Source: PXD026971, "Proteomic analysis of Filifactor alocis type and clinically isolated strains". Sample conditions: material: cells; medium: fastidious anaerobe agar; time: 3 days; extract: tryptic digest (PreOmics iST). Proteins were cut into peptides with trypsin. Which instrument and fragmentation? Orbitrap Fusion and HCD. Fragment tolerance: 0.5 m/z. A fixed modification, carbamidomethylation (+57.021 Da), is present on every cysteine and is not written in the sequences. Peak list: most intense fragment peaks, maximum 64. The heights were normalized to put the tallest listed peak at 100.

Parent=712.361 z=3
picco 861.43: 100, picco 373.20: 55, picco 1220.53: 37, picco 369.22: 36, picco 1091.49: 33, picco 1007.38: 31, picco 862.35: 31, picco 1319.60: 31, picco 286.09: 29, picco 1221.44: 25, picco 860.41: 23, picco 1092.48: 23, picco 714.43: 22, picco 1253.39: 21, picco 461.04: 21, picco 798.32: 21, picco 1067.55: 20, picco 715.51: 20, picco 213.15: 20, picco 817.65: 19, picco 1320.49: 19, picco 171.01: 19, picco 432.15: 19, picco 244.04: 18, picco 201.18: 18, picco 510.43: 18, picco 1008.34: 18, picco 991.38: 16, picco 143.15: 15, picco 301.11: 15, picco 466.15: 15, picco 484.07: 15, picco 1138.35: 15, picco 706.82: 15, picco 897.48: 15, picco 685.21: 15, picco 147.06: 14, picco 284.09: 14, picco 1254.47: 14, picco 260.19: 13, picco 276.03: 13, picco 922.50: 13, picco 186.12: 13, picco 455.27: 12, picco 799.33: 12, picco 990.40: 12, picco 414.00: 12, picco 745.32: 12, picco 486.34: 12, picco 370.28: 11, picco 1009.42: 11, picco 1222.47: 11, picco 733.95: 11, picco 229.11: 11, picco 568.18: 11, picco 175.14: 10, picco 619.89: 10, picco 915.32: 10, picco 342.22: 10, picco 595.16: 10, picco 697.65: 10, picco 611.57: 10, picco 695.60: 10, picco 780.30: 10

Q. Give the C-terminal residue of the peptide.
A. K, that is, lysine.

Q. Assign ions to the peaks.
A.
m/z 147.06: y1+ +K
m/z 260.19: y2+ +I
m/z 373.20: y3+ +I
m/z 714.43: y6+ +GFH
m/z 861.43: y7+ +F
m/z 990.40: y8+ +E
m/z 1091.49: y9+ +T
m/z 1220.53: y10+ +E
m/z 1319.60: y11+ +V
m/z 186.12: b2+ +QG
m/z 301.11: b3+ +D
m/z 414.00: b4+ +I
m/z 915.32: b9+
m/z 685.21: b7-H2O+
m/z 798.32: b8-H2O+
m/z 799.33: b8-H2O+ 13C
m/z 862.35: y7+ 13C
m/z 1092.48: y9+ 13C
m/z 1221.44: y10+ 13C
m/z 1320.49: y11+ 13C

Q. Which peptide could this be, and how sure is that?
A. QGDISDSIVETEFGFHIIK (confident)

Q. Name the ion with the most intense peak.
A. For m/z 861.43, the assignment is y7+: the last 7 residues (FGFHIIK), charge 1+.